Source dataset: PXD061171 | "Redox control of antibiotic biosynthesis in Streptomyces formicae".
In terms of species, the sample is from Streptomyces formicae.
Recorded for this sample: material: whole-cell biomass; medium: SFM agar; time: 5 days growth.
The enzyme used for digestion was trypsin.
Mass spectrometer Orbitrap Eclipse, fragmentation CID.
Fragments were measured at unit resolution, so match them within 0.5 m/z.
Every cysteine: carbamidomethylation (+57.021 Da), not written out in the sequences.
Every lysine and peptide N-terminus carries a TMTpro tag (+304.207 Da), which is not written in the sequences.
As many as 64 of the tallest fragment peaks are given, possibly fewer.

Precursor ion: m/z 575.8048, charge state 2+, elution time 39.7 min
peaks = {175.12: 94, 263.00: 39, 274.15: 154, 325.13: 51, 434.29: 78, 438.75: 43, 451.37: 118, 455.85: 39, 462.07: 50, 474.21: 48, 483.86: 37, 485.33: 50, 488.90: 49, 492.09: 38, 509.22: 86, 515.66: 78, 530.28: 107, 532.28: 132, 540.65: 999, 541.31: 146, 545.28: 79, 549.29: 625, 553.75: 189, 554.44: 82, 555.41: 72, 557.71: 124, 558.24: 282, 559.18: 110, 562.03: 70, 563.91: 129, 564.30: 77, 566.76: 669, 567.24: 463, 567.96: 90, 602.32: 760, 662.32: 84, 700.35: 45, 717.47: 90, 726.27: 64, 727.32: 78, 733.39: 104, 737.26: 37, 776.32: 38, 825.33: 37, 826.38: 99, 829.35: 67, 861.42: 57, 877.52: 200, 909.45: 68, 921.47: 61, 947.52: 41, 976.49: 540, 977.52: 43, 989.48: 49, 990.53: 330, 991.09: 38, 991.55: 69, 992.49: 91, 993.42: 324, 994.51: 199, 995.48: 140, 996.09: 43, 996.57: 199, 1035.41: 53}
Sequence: EDLAQDR, 99%
Backbone bonds with an ion: 6 of 6
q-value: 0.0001
From protein: Putative ppGpp synthetase/hydrolase (KY5_5921, A0A291QGU5)
Organism: Streptomyces formicae
Residues whose order the peaks leave open: none
What each peak is:
y1	175.12
y5	602.32
y6	717.47
b1	434.29
b2	549.29
b3	662.32
b4	733.39
b5	861.42
b6	976.49
y6-NH3	700.35
b2-NH3	532.28
precursor-H2O++	566.76
b6 isotope	977.52